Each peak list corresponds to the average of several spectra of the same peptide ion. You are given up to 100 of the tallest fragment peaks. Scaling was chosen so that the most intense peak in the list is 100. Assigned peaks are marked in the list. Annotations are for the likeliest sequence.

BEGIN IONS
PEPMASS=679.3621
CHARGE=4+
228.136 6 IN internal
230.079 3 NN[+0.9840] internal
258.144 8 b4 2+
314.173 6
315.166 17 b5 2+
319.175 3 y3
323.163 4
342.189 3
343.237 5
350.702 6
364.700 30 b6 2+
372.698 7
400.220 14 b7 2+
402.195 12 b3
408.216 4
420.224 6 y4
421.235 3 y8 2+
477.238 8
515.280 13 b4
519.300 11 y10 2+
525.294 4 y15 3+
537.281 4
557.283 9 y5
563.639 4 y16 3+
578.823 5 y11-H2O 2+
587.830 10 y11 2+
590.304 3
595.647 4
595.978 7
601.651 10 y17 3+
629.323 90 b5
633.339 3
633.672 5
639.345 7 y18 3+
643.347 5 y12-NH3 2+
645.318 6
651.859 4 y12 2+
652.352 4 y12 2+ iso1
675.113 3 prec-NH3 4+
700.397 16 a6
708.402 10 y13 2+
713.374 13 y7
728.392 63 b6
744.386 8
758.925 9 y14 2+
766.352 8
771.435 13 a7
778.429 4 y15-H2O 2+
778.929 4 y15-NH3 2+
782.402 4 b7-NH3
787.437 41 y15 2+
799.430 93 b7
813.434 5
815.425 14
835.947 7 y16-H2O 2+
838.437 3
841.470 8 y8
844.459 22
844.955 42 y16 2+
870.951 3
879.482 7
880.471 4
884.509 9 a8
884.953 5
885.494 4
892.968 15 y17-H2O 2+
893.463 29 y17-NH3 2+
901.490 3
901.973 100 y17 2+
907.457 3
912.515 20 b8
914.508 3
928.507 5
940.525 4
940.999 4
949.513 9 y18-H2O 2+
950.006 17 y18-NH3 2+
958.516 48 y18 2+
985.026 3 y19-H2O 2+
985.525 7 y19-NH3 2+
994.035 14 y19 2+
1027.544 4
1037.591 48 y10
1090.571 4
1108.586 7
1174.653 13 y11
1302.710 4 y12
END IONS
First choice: RNMINVALNN[+0.9840]GTLQHPVKGVHTGSR - toss-up, 60%; or RNMINVALN[+0.9840]NGTLQHPVKGVHTGSR - toss-up, 40%
From protein: Small ribosomal subunit protein uS5 (rpsE, P0A7W1) | Residues: 69-93

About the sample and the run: Source organism: Escherichia coli. Fragmented by HCD.